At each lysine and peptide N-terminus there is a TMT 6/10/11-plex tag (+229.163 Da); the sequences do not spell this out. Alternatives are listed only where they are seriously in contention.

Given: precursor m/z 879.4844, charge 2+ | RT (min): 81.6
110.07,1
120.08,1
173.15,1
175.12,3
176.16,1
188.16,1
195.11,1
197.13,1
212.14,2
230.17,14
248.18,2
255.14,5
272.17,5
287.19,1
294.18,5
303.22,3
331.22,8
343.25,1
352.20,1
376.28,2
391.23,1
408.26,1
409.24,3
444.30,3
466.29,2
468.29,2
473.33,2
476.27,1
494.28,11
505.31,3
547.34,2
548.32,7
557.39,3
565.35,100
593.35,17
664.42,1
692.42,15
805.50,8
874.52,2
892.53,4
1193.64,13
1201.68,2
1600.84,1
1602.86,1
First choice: TYVVLSWDPPVPR
Chance of being right: 99%
Lower-ranked matches: none
Mods: only the fixed ones
Theoretical neutral mass: 1756.9715 Da
Precursor mass error: -9.8 ppm
Matched intensity: 86%
Cleavages seen: 10 of 12
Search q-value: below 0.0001
Neutral mass: 1756.954 Da
Fragment matches:
| m/z | ion |
|---|---|
| 175.12 | y1 |
| 195.11 | int PP |
| 197.13 | int PV |
| 230.17 | whole tag |
| 255.14 | y2-17 |
| 272.17 | y2 |
| 294.18 | int PPV |
| 303.22 | a1 |
| 331.22 | b1 |
| 391.23 | int PPVP |
| 466.29 | a2 |
| 468.29 | y4 |
| 476.27 | b2-18 |
| 494.28 | b2 |
| 548.32 | y5-17 |
| 565.35 | y5 |
| 593.35 | b3 |
| 664.42 | a4 |
| 692.42 | b4 |
| 805.50 | b5 |
| 874.52 | b6-18 |
| 892.53 | b6 |
| 1193.64 | b8 |

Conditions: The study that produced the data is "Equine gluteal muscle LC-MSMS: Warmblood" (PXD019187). Organism(s): Equus caballus. The sample: strain: Warmblood; material: gluteus medius muscle; mixed groups: myofibrillar myopathy and control horses in one TMT10 set; extract: RIPA buffer protein extract, tryptic peptides. Proteins were digested with trypsin. Instrument = Q Exactive HF.